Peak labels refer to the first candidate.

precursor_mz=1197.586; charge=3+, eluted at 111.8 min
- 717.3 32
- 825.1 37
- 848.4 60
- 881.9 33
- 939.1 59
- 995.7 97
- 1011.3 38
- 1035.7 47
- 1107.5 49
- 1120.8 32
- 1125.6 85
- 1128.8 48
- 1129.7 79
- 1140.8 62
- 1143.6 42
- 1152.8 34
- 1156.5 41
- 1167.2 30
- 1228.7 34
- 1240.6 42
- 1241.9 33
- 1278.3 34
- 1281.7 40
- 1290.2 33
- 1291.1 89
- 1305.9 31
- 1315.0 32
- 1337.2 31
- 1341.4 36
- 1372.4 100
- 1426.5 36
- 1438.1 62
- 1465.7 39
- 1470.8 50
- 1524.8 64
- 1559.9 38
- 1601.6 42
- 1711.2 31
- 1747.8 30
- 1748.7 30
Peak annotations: 717.3: y6, 848.4: y7, 1011.3: y8, 1240.6: y10, 1341.4: y11, 1470.8: y12, 1601.6: y13, 1156.5: b7, 825.1: b11++, 939.1: b13++, 995.7: b14++, 1125.6: b16++, 1291.1: b19++, 1372.4: b20++, 1438.1: b21++
Hits: {"(+304.21)-EELMLVHSLEYIDLMETTQYMNEGELR": "90%"}
Calculated monoisotopic mass: 3589.7315 Da
Explained intensity: 47%
Cleavages seen: 10 of 26
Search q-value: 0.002
Protein: Protein deacetylase HDAC6 (HDAC6, Q9UBN7)
Organism: Homo sapiens
Observed mass: 3589.736 Da
Order not fixed by the main ion series: E1-H7, S8-Y11, I12-D13, T18-Q19, N22-R27

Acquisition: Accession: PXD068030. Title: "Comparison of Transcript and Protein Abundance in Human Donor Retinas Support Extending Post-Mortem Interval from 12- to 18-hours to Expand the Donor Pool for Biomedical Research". The sample was sourced from Homo sapiens. Sample details: material: retina (macular punch inferior to fovea); mixed in multiplex: post-mortem interval 12 h and 18 h, 7 donors; fraction: high pH fraction 25% acetonitrile. The enzyme used for digestion was trypsin. Fragmentation: CID; instrument: Orbitrap Eclipse. Fragment masses are of low resolution, good to about 0.5 m/z.